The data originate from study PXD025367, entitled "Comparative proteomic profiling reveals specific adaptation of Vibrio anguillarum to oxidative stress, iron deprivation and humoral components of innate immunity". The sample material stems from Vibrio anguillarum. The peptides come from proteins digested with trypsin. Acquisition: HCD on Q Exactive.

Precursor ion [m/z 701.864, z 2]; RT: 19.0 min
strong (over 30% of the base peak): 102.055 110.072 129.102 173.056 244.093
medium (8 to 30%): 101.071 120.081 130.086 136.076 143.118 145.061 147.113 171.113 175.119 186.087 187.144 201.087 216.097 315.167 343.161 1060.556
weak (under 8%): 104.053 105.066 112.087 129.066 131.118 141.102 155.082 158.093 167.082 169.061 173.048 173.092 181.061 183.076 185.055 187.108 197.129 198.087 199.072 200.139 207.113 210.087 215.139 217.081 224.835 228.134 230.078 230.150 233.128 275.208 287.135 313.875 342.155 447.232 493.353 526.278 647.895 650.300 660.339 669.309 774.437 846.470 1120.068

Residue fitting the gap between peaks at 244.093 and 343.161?
The distance between the peaks is 99.068, which fits the residue mass of valine (V), 99.068.

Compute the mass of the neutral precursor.
That works out to 1401.713 Da: (m/z − 1.00728) × 2.

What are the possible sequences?
(+43.01)-EAVSQAEADALKK
ID confidence: 90%

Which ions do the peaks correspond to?
244.093: b2
173.056: b1
129.102: y1-H2O
102.055: immonium E
101.071: immonium Q
343.161: b3
147.113: y1
130.086: y1-NH3
145.061: a1
216.097: a2
143.118: internal-AV-CO
171.113: internal-AV
201.087: internal-AE
1060.556: y10
315.167: a3
187.108: internal-VS
275.208: y2
173.092: internal-AE-CO
183.076: internal-AE-H2O
287.135: internal-SQA
774.437: y7

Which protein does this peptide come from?
Large ribosomal subunit protein bL12 (rplL, A0A191W0Z4), residues 97 to 109.